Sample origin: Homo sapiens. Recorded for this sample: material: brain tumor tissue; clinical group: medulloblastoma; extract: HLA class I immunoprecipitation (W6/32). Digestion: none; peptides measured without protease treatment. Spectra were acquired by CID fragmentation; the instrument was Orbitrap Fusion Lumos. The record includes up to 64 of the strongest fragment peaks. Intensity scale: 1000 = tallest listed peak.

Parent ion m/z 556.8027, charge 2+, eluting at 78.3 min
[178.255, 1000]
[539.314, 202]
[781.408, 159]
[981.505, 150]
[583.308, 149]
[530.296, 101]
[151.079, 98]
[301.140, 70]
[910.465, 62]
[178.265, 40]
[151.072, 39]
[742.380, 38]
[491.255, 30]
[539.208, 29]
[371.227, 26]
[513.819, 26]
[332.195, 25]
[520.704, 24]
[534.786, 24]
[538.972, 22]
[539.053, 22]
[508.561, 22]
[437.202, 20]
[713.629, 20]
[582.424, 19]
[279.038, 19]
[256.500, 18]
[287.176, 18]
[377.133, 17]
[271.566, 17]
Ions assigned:
b3 332.195
y4 371.227
b5 530.296
y6 583.308
b7 742.380
y8 781.408
b9 910.465
b10 981.505
Suggested sequence: AIFPTPDPAAL
Chance of being right: 99%
Mods: none; Precursor mass error: -0.5 ppm; Bond coverage: 5 of 10; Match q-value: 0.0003; Precursor neutral mass: 1111.591 Da; Order not fixed by the main ion series: A1-F3, P4-T5, P6-D7, P8-A9